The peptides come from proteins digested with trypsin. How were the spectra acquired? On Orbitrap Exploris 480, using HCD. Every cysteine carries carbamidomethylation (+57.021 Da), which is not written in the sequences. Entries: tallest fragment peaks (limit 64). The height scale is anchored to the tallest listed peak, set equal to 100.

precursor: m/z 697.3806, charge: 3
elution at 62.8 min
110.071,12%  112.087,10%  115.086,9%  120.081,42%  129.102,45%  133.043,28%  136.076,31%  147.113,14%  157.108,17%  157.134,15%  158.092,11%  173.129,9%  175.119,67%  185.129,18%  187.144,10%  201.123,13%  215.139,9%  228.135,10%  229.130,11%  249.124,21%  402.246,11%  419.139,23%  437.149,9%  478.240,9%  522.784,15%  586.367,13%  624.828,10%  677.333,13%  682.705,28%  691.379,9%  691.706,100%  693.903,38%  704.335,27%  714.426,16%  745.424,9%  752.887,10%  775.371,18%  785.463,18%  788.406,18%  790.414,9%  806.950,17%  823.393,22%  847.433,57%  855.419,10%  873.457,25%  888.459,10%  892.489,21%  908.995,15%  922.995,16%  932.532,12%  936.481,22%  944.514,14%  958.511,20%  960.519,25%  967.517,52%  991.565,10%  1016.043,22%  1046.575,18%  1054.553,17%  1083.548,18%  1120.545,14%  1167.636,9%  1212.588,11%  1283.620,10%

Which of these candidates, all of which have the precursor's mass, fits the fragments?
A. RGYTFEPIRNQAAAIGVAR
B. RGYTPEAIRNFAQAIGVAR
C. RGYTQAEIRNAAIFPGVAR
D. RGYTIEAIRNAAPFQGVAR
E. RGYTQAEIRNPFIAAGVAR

Option B. Matching b and y ions: 11 for A, 20 for B, 9 for C, 8 for D and 9 for E.

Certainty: 0.99
Assigned peaks: 691.706 (parent-NH3^3); 175.119 (y(1)); 967.517 (y(18)^2); 120.081 (Imm-F); 693.903 (y(13)^2); 136.076 (Imm-Y); 704.335 (b(6)); 873.457 (b(16)^2); 958.511 (b(18)^2); 1046.575 (y(10)); 788.406 (b(14)^2); 185.129 (internal AI); 785.463 (y(8)); 775.371 (b(7)); 806.950 (y(15)^2); 157.108 (y(1)-H2O); 714.426 (y(7)); 922.995 (b(17)^2); 157.134 (internal AI-CO); 522.784 (b(9)^2); 586.367 (y(6)); 932.532 (y(9)); 229.130 (y(2)-NH3); 158.092 (y(1)-NH3); 402.246 (y(4)); 752.887 (b(13)^2); 112.087 (Imm-R-NH3); 228.135 (internal GVA); 888.459 (b(8)); 691.379 (parent-H2O^3); 478.240 (b(4))